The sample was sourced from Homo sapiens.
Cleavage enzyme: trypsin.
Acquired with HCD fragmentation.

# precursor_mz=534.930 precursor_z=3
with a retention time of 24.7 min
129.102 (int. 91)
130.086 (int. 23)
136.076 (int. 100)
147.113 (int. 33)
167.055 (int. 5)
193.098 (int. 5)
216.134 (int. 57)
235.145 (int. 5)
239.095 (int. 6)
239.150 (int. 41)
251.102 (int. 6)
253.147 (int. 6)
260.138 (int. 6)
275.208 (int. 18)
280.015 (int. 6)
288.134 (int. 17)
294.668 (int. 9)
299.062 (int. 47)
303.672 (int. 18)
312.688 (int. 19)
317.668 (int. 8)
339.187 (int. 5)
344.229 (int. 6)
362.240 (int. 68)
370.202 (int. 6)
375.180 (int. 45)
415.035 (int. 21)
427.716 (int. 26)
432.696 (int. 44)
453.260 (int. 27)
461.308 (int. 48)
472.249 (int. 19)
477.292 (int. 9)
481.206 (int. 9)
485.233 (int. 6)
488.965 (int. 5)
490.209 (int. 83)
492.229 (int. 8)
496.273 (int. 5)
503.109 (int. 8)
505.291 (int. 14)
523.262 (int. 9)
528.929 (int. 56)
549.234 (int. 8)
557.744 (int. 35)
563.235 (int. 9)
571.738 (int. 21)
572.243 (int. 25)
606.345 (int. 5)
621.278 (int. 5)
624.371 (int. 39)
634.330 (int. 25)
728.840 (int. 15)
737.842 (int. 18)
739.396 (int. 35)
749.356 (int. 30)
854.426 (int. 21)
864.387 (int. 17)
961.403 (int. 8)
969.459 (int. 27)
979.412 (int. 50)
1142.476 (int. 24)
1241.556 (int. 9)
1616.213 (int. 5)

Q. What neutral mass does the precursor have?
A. It comes to 1601.768 Da, via (m/z − 1.00728) × 3.

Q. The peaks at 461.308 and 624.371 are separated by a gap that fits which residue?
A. Spacing 163.063 -> tyrosine (Y), residue mass 163.063.

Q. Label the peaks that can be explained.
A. 147.113 (y1), 275.208 (y2), 362.240 (y3), 461.308 (y4), 624.371 (y5), 312.688 (y5++), 739.396 (y6), 370.202 (y6++), 854.426 (y7), 427.716 (y7++), 969.459 (y8), 485.233 (y8++), 505.291 (b4), 253.147 (b4++), 634.330 (b5), 317.668 (b5++), 749.356 (b6), 375.180 (b6++), 864.387 (b7), 432.696 (b7++), 979.412 (b8), 490.209 (b8++), 1142.476 (b9), 571.738 (b9++), 1241.556 (b10), 621.278 (b10++), 728.840 (b12++), 129.102 (y1-H2O), 130.086 (y1-NH3), 344.229 (y3-H2O), 961.403 (b8-H2O), 481.206 (b8-H2O++), 563.235 (b9-NH3++), 477.292 (a4), 528.929 (precursor-H2O+++), 216.134 (internal-SK), 136.076 (immonium Y), 572.243 (b9++ isotope)

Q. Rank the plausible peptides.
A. RKGYEDDDYVSKK
Confidence in the match: 99%

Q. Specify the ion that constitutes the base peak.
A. That peak, m/z 136.076, is immonium Y: the immonium ion of tyrosine.

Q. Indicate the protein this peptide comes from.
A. Cyclin-H (CCNH, P51946), residues 294 to 306.

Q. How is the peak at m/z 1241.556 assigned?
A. Peak at m/z 1241.556, assigned b10: the first 10 residues (RKGYEDDDYV), charge 1+.

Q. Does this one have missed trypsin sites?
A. The missed-cleavage count is 3, with no cut after R1, K2 and K12.